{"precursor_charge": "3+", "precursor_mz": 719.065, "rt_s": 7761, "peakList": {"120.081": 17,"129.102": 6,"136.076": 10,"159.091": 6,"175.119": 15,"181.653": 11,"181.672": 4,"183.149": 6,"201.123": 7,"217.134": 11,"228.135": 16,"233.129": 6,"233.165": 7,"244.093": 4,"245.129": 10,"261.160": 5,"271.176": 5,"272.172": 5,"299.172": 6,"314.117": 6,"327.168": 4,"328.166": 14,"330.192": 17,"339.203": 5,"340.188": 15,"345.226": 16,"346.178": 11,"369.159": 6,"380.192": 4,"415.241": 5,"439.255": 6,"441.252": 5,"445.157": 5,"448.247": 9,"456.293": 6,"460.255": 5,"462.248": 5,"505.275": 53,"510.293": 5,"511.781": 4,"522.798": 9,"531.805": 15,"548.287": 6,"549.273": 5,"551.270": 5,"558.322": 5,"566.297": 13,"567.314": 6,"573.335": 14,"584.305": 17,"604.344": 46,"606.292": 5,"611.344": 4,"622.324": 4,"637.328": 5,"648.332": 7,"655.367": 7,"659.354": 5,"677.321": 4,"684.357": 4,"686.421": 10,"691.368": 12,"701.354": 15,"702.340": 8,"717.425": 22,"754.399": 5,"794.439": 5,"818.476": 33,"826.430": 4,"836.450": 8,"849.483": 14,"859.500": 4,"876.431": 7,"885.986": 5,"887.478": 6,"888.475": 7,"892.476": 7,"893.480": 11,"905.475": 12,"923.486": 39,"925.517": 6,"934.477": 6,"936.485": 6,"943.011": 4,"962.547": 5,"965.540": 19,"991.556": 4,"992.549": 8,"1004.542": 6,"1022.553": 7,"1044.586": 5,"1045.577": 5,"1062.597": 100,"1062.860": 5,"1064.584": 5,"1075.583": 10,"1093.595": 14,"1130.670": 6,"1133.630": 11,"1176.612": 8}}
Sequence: GPGATSIPLEVAPFTLVGATTR
Reliability: 99%
Mods: none
Matched intensity: 59%
Protein match: Holliday junction branch migration complex subunit RuvB (ruvB, P9WGW1)
Stretches of unproven order: G1-I7, P8-L9, A19-T21
Assignments:
* 1062.597 = y10
* 505.275 = y5
* 604.344 = y6
* 923.486 = b10
* 818.476 = y8
* 717.425 = y7
* 965.540 = y9
* 120.081 = F immonium
* 584.305 = b7
* 228.135 = int. VGA
* 340.188 = int. PLE
* 531.805 = y10++
* 175.119 = y1
* 1093.595 = b12
* 328.166 = int. PFT-H2O
* 566.297 = b7-H2O
* 905.475 = b10-H2O
* 217.134 = int. PF-CO
* 346.178 = int. PFT
* 1133.630 = y11
* 1075.583 = b12-H2O
* 245.129 = int. PF
* 448.247 = y4
* 522.798 = y10-H2O++
* 992.549 = y20-NH3++
* 201.123 = int. SI
* 1022.553 = b11
* 567.314 = y11++
* 1004.542 = b11-H2O
* 439.255 = int. PLEV
* 794.439 = b9
* 558.322 = y11-H2O++
* 510.293 = int. PLEVA
* 1045.577 = y10-NH3
* 1044.586 = y10-H2O
* 327.168 = int. PGAT

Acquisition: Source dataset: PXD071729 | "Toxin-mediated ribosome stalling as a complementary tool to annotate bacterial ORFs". The sample originates from Mycobacterium tuberculosis H37Rv. enzyme=trypsin. Mass spectrometer: Orbitrap Eclipse.